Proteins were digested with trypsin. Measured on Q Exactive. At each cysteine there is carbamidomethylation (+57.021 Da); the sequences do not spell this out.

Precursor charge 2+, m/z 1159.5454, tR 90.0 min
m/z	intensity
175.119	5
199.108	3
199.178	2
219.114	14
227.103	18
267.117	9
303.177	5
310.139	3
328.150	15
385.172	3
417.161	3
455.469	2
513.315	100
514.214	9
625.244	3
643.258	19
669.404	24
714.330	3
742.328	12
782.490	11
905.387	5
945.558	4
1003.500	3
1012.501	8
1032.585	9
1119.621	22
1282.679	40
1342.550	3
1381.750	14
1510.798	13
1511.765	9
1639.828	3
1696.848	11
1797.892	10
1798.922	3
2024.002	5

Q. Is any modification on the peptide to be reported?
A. None.

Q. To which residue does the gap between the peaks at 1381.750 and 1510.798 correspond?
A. gap=129.048; residue=glutamate (E); residue mass=129.043

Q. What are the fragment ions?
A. y1 +R = 175.119 | y2 +Q = 303.177 | y4 +PI = 513.315 | y6 +GV = 669.404 | y7 +L = 782.490 | y8 +Y = 945.558 | y9 +S = 1032.585 | y10 +S = 1119.621 | y11 +Y = 1282.679 | y12 +V = 1381.750 | y13 +E = 1510.798 | y14 +E = 1639.828 | y15 +G = 1696.848 | y16 +T = 1797.892 | y18 +PE = 2024.002 | y18(2+) = 1012.501 | y18-H2O(2+) = 1003.500 | a2 = 267.117 | int PE-CO = 199.108 | int PE = 227.103 | int PET-H2O = 310.139 | int PET = 328.150 | int PETG = 385.172 | int ETGE = 417.161 | int PETGE = 514.214 | int PETGEE = 643.258

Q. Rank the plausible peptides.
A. YMPETGEEVYSSYLGVPIQR
Reliability: probable

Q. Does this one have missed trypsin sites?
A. None present.